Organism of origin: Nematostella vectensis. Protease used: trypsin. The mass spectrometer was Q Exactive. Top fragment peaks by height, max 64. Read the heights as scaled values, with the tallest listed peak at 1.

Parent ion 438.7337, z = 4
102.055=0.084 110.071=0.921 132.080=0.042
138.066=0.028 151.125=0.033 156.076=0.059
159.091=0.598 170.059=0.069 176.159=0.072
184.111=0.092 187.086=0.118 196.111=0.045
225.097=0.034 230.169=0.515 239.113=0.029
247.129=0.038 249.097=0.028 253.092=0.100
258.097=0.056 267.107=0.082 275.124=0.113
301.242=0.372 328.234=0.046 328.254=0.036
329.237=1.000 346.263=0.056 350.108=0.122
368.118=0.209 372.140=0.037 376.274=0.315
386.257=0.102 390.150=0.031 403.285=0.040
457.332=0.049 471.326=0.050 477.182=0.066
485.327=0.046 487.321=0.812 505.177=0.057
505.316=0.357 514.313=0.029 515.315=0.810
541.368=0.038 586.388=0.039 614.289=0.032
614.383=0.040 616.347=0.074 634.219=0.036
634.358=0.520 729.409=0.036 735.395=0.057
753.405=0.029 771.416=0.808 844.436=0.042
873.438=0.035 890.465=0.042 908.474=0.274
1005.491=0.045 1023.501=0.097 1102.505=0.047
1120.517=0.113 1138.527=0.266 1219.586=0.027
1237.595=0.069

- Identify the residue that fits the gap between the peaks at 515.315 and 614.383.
  Delta = 99.068; match: valine (V) (residue mass 99.068).

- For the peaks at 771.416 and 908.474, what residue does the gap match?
  The separation is 137.058, consistent with histidine (H) at residue mass 137.059.

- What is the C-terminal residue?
  That is lysine (K).

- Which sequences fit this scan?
  [+229.1629]-VWVDDHHEEK[+229.1629]
Assignment confidence: 99%
Other contenders: none in contention

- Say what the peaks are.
  102.055 immonium E
110.071 immonium H
159.091 immonium W
225.097 internal-DH-CO
230.169 whole tag
239.113 internal-HE-CO
247.129 internal-HH-CO
249.097 internal-HE-H2O
253.092 internal-DH
267.107 internal-HE
275.124 internal-HH
301.242 a1+
329.237 b1+
368.118 internal-DDH
376.274 y1+
390.150 internal-DHH
487.321 a2+
505.177 internal-DDHH
505.316 y2+
515.315 b2+
586.388 a3+
614.383 b3+
616.347 y3-H2O+
634.358 y3+
729.409 b4+
753.405 y4-H2O+
771.416 y4+
844.436 b5+
890.465 y5-H2O+
908.474 y5+
1005.491 y6-H2O+
1023.501 y6+
1120.517 y7-H2O+
1138.527 y7+
1219.586 y8-H2O+
1237.595 y8+

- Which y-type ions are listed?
  y1, y2, y3, y4, y5, y6, y7 and y8.

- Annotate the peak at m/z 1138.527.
  At m/z 1138.527: y7+, corresponding to the last 7 residues (DDHHEEK), charge 1+.

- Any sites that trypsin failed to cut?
  None were missed.